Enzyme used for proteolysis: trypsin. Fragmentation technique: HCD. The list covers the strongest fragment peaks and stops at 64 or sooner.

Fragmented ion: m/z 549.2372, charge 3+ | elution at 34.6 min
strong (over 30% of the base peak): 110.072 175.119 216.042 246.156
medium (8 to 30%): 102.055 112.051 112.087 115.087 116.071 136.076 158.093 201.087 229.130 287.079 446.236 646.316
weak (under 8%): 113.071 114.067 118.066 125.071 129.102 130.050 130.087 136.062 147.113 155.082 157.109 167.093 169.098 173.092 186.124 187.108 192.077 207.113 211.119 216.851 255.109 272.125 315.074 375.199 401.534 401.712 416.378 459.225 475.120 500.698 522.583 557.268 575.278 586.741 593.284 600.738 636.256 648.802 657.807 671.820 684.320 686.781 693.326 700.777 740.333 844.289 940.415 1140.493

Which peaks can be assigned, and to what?
ion	m/z
y1	175.119
y2	246.156
y3	375.199
y4	446.236
y5	575.278
y6	646.316
y7^2+	401.712
y8^2+	459.225
y10^3+	401.534
b2	315.074
b6	844.289
b7^2+	500.698
b9^2+	600.738
b10^2+	636.256
b11^2+	700.777
y1-H2O	157.109
y1-NH3	158.093
y2-NH3	229.130
y5-H2O	557.268
y10-NH3^2+	593.284
y11-NH3^2+	657.807
y12-NH3^2+	693.326
a1	216.042
a2	287.079
int(AE-CO)	173.092
int(AE)	201.087
int(AEA)	272.125
E immonium	102.055
R-NH3 immonium	112.087
Y immonium	136.076

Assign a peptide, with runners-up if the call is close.
#1 Y(ph)AEERDRAEAEAR	0.99